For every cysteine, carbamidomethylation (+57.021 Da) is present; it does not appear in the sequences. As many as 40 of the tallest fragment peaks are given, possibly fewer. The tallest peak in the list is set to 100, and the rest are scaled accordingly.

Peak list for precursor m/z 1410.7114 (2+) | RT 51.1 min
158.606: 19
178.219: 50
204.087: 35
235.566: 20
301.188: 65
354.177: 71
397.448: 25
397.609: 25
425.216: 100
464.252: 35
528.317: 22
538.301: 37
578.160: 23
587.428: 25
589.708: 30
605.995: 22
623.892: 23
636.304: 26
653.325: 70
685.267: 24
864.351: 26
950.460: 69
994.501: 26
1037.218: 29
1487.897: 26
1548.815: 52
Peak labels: y3 = 301.188, y4 = 464.252, y9 = 950.460, y15 = 1548.815, b3 = 354.177, b4 = 425.216, b5 = 538.301, b6 = 653.325, b6-NH3 = 636.304
Top hit: (+26.02)-VNNALDYQTNIPGIFAIGDVNTYPGK
Conf.: about even
Other possibilities: none close
Measured neutral mass: 2819.408 Da

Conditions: The material is from Flavobacterium johnsoniae UW101. Sample conditions: strain: UW101; extract: SDS-PAGE gel bands, trypsin digest. Proteolysis was carried out with trypsin. Data acquired on Orbitrap Fusion Lumos.